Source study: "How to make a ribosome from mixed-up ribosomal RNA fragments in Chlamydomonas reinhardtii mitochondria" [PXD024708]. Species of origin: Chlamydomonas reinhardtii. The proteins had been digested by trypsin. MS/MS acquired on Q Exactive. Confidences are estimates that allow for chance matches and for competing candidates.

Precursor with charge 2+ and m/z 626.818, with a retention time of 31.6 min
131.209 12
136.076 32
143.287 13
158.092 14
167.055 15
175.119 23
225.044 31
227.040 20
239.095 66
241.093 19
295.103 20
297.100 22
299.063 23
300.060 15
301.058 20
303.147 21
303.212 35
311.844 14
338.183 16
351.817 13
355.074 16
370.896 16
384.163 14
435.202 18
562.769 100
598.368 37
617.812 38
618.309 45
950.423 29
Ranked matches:
- YRDLSEADRK (90%)
Explained intensity: 29%; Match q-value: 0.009; Observed mass: 1251.621 Da
Interpreted peaks: 136.08: imm Y; 303.15: b2-NH3; 303.21: y2; 435.20: b3; 617.81: parent-H2O++; 618.31: y5; 950.42: b8